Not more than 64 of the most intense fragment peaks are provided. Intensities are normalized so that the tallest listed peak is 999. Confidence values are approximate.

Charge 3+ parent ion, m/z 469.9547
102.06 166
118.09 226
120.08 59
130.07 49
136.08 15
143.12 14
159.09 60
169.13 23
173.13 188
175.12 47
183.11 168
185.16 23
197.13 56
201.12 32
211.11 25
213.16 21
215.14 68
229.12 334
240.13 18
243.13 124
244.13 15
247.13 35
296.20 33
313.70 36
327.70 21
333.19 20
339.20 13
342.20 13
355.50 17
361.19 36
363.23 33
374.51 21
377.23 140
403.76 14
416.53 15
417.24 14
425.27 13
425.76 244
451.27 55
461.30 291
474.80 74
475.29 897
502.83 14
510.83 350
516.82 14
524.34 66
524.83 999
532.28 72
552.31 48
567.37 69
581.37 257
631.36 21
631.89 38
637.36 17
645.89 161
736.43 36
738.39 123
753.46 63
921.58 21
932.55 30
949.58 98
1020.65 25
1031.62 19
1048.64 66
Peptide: RRPMIVPVVLEV (0.99)
Mods: none; Calculated monoisotopic mass: 1406.8432 Da; Error: -0.6 ppm; Explained intensity: 66%; Protein's organism: Frankia alni
Peak annotations: 524.83 b9 2+ | 475.29 b8 2+ | 229.12 y2-H2O | 581.37 b10 2+ | 425.76 b7 2+ | 118.09 y1 | 102.06 imm. E | 645.89 b11 2+ | 377.23 b6 2+ | 243.13 LE internal | 949.58 b8 | 215.14 LE-CO internal | 1048.64 b9 | 753.46 b6 | 197.13 VP internal | 736.43 b6-NH3 | 247.13 y2 | 296.20 VPV internal | 932.55 b8-NH3 | 1020.65 a9 | 185.16 IV-CO internal | 169.13 VP-CO internal | 213.16 IV internal | 921.58 a8 | 327.70 b5 2+ | 1031.62 b9-NH3 | 637.36 b5-NH3 | 417.24 b7-NH3 2+ | 342.20 y3-H2O

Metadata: The sample derives from Frankia alni ACN14a. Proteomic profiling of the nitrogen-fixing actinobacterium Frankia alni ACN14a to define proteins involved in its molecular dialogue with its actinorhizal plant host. Experimental condition: strain: ACN14a. The enzyme used for digestion was trypsin. The experiment used Q Exactive as its mass spectrometer.